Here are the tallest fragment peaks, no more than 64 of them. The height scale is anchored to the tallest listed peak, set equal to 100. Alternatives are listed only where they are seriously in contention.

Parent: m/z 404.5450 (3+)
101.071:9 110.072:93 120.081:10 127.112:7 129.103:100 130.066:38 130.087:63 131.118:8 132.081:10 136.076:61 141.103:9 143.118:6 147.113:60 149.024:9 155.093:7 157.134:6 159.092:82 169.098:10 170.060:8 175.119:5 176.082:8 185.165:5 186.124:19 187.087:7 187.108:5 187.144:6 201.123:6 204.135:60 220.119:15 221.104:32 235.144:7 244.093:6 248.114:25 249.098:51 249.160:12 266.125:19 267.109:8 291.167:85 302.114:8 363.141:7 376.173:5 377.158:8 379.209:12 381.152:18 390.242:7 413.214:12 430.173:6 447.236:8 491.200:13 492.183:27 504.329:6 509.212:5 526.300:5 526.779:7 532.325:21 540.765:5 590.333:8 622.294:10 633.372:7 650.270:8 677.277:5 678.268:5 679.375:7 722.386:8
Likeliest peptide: IQHQDWLSGK, 0.99
Modifications: none; Calculated monoisotopic mass: 1210.6095 Da; Intensity explained: 53%; Bonds covered: 5 of 9; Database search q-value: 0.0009; Residues whose order the peaks leave open: I1-H3, Q4-D5, W6-L7
Ion assignments: 129.103 [y1-H2O] | 110.072 [immonium H] | 291.167 [y3] | 159.092 [immonium W] | 130.087 [y1-NH3] | 204.135 [y2] | 147.113 [y1] | 186.124 [y2-H2O] | 381.152 [int(HQD)] | 379.209 [b3] | 622.294 [b5] | 101.071 [immonium Q] | 590.333 [y5] | 430.173 [int(QDW)] | 540.765 [y9-H2O++] | 509.212 [int(QHQD)] | 187.108 [y2-NH3]

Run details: Species: Equus caballus. The sample: material: synovial fluid; extract: native (no depletion). Proteolysis: trypsin. Instrument: Q Exactive.